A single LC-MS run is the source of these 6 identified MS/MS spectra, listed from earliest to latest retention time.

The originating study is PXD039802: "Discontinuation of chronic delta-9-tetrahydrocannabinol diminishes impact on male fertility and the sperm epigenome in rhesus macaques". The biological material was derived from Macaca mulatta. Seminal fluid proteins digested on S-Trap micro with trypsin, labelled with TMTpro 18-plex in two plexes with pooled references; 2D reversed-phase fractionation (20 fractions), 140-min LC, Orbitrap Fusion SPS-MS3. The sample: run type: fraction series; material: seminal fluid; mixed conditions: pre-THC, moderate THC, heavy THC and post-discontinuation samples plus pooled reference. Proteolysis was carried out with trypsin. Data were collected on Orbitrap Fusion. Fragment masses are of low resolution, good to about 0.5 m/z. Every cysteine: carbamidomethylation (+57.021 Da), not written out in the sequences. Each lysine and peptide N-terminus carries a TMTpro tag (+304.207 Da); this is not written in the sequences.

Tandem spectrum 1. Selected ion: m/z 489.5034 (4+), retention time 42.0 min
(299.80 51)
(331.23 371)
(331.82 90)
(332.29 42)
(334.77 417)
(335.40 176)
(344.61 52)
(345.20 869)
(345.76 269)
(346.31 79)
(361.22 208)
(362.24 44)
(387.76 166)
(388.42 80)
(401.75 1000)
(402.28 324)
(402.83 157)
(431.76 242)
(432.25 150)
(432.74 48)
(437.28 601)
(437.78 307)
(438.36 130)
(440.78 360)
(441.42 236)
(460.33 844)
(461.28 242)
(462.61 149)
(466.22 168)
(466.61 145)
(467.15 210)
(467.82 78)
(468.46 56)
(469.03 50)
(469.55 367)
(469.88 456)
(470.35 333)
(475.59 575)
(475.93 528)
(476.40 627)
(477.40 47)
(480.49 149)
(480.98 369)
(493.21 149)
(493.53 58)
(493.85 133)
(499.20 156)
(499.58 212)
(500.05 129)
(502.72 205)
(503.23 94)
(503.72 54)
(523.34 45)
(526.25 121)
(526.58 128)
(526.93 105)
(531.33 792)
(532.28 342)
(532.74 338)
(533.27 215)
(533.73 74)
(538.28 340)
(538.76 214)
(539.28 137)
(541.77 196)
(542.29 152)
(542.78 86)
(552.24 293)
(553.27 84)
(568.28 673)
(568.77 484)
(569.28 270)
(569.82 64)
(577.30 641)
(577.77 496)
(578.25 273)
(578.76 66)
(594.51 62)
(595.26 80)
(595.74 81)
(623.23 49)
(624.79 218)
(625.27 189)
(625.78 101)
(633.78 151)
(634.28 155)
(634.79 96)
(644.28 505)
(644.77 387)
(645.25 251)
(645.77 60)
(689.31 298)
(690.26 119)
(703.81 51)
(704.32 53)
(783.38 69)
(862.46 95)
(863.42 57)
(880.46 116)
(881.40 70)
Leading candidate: SCHLAMAPN[+0.9840]HAVVSR
Posterior probability: 0.98
Mass error: +0.4 ppm
Peak assignments:
m/z 401.75: b4^2
m/z 345.20: b3^2
m/z 460.33: y4
m/z 531.33: y5
m/z 577.30: y11^2
m/z 476.40: y9^2
m/z 437.28: b5^2
m/z 644.28: b9^2
m/z 440.78: y8^2
m/z 532.28: y5 13C
m/z 538.28: b7^2
m/z 689.31: b3
m/z 552.24: b2
m/z 461.28: y4 13C
m/z 361.22: y3
m/z 541.77: y10^2
m/z 633.78: y12^2
m/z 690.26: b3 13C
m/z 880.46: y8
m/z 553.27: b2 13C
m/z 881.40: y8 13C
m/z 783.38: y7
m/z 362.24: y3 13C

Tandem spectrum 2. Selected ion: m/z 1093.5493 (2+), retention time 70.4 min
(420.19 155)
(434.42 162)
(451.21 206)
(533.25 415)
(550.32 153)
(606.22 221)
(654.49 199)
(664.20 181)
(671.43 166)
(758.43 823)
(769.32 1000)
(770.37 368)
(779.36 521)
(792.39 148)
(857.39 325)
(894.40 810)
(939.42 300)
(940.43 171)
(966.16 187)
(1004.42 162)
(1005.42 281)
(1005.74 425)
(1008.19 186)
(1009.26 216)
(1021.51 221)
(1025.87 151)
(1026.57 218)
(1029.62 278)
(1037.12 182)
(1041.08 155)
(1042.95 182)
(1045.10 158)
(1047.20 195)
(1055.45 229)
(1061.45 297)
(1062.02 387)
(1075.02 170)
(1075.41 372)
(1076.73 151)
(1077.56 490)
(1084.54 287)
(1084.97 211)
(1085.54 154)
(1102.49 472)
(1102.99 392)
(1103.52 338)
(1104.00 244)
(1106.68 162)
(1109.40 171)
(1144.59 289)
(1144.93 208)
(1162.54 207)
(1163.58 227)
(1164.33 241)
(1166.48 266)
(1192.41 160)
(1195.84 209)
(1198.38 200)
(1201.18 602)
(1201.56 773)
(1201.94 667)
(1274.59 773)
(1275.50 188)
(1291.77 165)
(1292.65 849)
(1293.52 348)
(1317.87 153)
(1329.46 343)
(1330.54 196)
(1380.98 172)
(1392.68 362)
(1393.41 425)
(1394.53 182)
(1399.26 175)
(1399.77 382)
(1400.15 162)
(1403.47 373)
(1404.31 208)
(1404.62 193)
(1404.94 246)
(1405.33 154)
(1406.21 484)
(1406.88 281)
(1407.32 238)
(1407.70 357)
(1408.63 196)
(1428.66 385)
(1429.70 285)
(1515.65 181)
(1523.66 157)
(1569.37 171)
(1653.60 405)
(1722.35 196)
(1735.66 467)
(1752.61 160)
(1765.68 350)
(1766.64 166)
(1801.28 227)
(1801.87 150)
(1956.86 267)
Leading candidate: EVMN[+0.9840]DNTGYVSGYK
Posterior probability: 0.99
Mass error: -0.8 ppm
Peak assignments:
m/z 1292.65: y9
m/z 758.43: y4
m/z 894.40: b5
m/z 779.36: b4
m/z 1077.56: y7
m/z 1735.66: b13
m/z 533.25: b2
m/z 1653.60: y12
m/z 1428.66: b10
m/z 1407.70: y10
m/z 1293.52: y9 13C
m/z 1329.46: b9
m/z 857.39: y5
m/z 1084.54: prec-18^2
m/z 1429.70: b10 13C
m/z 1166.48: b8
m/z 451.21: y1
m/z 1408.63: y10 13C
m/z 1330.54: b9 13C
m/z 1515.65: b11
m/z 664.20: b3
m/z 1109.40: b7
m/z 671.43: y3

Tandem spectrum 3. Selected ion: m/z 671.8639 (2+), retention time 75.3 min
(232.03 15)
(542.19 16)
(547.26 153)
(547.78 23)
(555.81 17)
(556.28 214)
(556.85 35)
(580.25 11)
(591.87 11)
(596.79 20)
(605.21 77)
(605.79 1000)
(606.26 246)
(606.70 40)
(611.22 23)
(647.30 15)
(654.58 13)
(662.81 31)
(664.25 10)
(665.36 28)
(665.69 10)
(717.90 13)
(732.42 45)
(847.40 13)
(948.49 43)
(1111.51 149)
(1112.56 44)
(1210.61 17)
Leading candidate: NLTVDTYVN
Posterior probability: 0.90
Mass error: +2.4 ppm
Peak assignments:
m/z 1111.51: b7
m/z 605.21: a3
m/z 732.42: b4
m/z 1112.56: b7 13C
m/z 948.49: b6
m/z 662.81: prec-18^2
m/z 611.22: y5
m/z 1210.61: b8
m/z 232.03: y2
m/z 847.40: b5

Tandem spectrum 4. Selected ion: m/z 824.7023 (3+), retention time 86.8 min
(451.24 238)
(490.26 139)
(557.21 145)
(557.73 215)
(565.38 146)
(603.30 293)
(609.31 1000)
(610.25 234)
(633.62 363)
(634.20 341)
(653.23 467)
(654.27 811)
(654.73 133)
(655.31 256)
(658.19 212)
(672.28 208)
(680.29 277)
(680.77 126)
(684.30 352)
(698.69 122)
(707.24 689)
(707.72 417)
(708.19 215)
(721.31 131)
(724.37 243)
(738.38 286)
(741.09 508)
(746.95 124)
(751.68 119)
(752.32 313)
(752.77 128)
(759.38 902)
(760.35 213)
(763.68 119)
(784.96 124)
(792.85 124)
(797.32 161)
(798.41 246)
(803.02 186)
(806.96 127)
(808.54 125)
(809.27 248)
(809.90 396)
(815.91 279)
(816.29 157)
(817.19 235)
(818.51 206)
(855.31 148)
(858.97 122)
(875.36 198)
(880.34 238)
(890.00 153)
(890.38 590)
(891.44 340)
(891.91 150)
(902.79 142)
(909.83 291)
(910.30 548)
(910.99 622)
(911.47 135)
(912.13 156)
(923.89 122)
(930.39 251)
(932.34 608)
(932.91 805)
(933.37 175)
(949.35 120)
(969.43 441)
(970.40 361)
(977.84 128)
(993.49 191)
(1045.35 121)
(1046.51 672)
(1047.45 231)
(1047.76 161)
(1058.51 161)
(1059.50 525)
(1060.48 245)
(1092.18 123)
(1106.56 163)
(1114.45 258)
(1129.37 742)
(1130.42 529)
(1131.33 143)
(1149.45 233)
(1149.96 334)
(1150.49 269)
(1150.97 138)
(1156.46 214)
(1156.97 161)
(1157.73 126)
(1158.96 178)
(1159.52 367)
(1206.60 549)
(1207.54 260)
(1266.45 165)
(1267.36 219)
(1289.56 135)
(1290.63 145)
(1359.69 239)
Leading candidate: SFN[+0.9840]YIEFHCNMDGYVDR
Posterior probability: 0.95
Mass error: +0.2 ppm
Peak assignments:
m/z 609.31: y5
m/z 654.27: b3
m/z 1129.37: y9
m/z 707.24: y11^2
m/z 932.34: b12^2
m/z 1206.60: b7
m/z 910.30: y14^2
m/z 1130.42: y9 13C
m/z 1059.50: b6
m/z 969.43: y8
m/z 633.62: y10^2
m/z 1149.96: b16^2
m/z 752.32: b9^2
m/z 1207.54: b7 13C
m/z 930.39: b5
m/z 809.27: b10^2
m/z 1060.48: b6 13C
m/z 724.37: y6
m/z 610.25: y5 13C
m/z 672.28: b8^2
m/z 1266.45: y10
m/z 855.31: y7
m/z 565.38: y9^2
m/z 1092.18: b15^2

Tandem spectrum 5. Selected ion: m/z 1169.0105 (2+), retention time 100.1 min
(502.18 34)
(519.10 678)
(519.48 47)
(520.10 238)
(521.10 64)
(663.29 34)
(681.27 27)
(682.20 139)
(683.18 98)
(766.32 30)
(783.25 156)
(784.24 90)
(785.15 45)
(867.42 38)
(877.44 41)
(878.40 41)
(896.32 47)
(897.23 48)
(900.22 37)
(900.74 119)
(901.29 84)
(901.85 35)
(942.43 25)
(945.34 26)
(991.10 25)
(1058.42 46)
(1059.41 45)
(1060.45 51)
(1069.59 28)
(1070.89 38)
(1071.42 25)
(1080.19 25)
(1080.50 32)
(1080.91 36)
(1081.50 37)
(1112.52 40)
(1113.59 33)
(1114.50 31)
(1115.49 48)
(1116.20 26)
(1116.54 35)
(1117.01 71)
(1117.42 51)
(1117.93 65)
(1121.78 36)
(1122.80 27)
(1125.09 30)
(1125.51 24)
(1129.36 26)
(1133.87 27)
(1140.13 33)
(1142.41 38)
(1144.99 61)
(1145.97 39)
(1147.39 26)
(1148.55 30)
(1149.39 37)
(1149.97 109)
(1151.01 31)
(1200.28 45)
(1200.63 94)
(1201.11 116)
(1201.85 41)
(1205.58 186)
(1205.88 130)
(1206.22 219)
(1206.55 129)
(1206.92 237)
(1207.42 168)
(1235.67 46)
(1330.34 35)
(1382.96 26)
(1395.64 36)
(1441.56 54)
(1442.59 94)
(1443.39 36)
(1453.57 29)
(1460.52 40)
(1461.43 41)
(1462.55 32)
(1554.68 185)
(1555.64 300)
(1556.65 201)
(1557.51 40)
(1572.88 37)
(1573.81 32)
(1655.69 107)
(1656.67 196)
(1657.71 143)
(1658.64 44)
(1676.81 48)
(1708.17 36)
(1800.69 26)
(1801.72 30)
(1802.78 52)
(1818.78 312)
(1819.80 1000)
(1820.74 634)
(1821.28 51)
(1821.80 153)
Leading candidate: DFNPVCGTDMITYPNEC
Posterior probability: 0.90
Mass error: -0.8 ppm
Peak assignments:
m/z 519.10: y4
m/z 1818.78: b13
m/z 1656.67: y14
m/z 1554.68: b11
m/z 783.25: y6
m/z 1657.71: y14 13C
m/z 682.20: y5
m/z 1655.69: b12
m/z 1442.59: y12-18
m/z 784.24: y6 13C
m/z 1441.56: b10
m/z 896.32: y7
m/z 1461.43: y12 13C
m/z 877.44: b5
m/z 1460.52: y12
m/z 1142.41: y9
m/z 663.29: b3-18
m/z 502.18: y4-17
m/z 766.32: y6-17
m/z 681.27: b3
m/z 1800.69: b13-18

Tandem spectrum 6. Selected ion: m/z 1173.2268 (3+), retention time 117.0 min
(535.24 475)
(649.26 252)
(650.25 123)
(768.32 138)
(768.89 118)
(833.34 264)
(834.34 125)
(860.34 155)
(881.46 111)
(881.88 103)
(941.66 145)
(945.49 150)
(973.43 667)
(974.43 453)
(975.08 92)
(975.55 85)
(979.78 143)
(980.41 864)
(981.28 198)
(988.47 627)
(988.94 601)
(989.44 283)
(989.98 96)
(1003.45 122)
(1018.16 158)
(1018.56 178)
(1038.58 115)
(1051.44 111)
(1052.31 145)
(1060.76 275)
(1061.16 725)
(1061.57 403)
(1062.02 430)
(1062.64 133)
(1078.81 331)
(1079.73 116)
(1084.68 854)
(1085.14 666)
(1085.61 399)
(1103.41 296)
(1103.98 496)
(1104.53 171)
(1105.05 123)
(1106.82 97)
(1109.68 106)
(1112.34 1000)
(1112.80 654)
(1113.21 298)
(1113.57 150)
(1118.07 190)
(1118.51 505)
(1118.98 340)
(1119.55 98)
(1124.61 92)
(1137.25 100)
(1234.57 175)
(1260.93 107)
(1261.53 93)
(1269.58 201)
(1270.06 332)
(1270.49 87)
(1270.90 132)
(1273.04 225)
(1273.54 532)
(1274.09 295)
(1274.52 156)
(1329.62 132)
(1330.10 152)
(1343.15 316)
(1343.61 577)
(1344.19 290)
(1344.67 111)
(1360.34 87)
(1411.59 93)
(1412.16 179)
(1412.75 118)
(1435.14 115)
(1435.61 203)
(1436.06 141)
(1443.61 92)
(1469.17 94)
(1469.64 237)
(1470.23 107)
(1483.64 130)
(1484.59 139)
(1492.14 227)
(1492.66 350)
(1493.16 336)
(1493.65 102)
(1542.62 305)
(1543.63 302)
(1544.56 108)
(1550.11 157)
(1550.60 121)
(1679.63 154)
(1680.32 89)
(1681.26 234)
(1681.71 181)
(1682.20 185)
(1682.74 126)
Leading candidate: DDNPNLPPLVRPEVDVMCTAFHDNEATF
Posterior probability: 0.99
Mass error: -0.8 ppm
Peak assignments:
m/z 980.41: y8
m/z 1084.68: b26^3
m/z 1061.16: b25^3 or y18-18^2
m/z 973.43: b6
m/z 988.47: b15^2
m/z 1343.61: b21^2
m/z 1273.54: y22^2
m/z 1118.51: b27^3
m/z 1103.98: b17^2
m/z 535.24: b2
m/z 974.43: b6 13C
m/z 1492.66: y26^2
m/z 1270.06: b20^2
m/z 1542.62: y13
m/z 1543.63: y13 13C
m/z 833.34: y7
m/z 649.26: b3
m/z 981.28: y8 13C
m/z 860.34: b5
m/z 1329.62: y23^2
m/z 834.34: y7 13C
m/z 650.25: b3 13C
m/z 1435.14: y25^2
m/z 1051.44: y9
m/z 1469.17: b23^2
m/z 1411.59: b22^2
m/z 1443.61: y12